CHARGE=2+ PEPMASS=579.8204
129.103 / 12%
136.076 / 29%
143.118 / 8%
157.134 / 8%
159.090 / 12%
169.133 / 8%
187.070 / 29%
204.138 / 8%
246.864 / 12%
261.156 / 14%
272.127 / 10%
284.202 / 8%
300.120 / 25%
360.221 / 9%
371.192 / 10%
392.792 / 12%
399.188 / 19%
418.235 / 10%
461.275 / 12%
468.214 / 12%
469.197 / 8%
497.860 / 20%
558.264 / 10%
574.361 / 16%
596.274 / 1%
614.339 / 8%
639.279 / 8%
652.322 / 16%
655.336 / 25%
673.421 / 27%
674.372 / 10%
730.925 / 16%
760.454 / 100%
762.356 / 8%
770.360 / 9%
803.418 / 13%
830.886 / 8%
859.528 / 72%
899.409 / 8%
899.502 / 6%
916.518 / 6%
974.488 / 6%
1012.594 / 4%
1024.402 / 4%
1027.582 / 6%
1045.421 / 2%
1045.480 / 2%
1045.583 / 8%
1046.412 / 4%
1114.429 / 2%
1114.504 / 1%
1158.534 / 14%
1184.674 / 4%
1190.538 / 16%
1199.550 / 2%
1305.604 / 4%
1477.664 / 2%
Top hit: [Acetyl]-AGEVSVITVGGK
Conf.: 99%
Other possibilities: n/a
Elemental formula: C50H87N13O18 | Calculated monoisotopic mass: 1157.6292 Da | Share of listed intensity explained: 53% | Backbone bonds with an ion: 9 of 11 | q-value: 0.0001 | Protein match: Histidine--tRNA ligase, cytoplasmic (CEY00_Acc12905, A0A2R6R0Q9) | Residues: 2-13 | Neutral mass: 1157.626 Da | Order not fixed by the main ion series: G2-E3, G11-K12
Peaks accounted for: y2 (204.138) | y3 (261.156) | y4 (360.221) | y5 (461.275) | y6 (574.361) | y7 (673.421) | y8 (760.454) | y9 (859.528) | y11 (1045.583) | b3 (300.120) | b4 (399.188) | y1-H2O (129.103) | y11-H2O (1027.582) | b5-H2O (468.214) | a3 (272.127) | a4 (371.192) | internal GE (187.070)

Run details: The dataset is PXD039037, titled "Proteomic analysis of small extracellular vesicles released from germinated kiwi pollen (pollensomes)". Material from Actinidia chinensis was analysed. Conditions of this sample: material: extracellular vesicles from pollen; treatment: germinated pollen; medium: germination medium (10% sucrose, boric acid, calcium nitrate). The digestion used trypsin. Recorded on TripleTOF 6600.